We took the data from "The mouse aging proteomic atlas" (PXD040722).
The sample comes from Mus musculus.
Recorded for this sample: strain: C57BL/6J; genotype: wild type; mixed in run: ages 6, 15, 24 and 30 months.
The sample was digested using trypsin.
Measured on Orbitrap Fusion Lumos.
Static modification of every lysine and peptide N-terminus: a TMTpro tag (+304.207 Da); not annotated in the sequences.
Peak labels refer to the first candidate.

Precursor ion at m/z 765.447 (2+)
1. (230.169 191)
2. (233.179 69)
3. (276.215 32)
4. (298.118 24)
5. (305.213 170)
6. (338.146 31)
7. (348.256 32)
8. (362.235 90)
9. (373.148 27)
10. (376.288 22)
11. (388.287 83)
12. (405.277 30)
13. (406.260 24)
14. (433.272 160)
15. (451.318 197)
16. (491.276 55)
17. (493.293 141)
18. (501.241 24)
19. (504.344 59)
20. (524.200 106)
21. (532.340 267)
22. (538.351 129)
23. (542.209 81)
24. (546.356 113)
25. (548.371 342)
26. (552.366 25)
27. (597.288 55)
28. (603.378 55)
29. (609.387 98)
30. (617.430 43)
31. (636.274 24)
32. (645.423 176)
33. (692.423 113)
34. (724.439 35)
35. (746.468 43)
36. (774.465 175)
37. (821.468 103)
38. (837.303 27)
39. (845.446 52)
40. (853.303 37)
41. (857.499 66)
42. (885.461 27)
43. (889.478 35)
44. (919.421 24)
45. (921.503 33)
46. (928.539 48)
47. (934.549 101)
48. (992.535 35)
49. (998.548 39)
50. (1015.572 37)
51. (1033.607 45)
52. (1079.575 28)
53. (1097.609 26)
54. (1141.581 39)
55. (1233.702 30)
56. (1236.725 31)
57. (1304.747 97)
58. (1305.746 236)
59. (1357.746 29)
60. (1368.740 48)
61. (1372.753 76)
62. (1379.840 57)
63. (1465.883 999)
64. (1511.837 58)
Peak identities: y1 451.318 | y2 538.351 | y3 609.387 | y5 885.461 | y6 998.548 | y7 1097.609 | b1 362.235 | b2 433.272 | b3 532.340 | b4 645.423 | b5 774.465 | b6 921.503 | b7 992.535 | b8 1079.575 | y4-CH4SO 692.423 | y5-CH4SO 821.468 | y6-CH4SO 934.549 | b6-CH4SO 857.499 | b7-CH4SO 928.539 | b8-CH4SO 1015.572 | a2 405.277 | a3 504.344 | a4 617.430 | a5 746.468 | whole tag 305.213
Rank 1: GAVIEM[Oxidation]ASK
ID confidence: 99%
Formula: C54[13C]14H118N12[15N]4O20S | Calculated monoisotopic mass: 1528.8780 Da | Intensity explained: 40% | Backbone bonds with an ion: 8 of 8 | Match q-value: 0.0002 | Protein: Rho GTPase-activating protein 12 (Arhgap12, Q8C0D4) | Position in protein: 518-526 | Taxon: Mus musculus | Precursor neutral mass: 1528.879 Da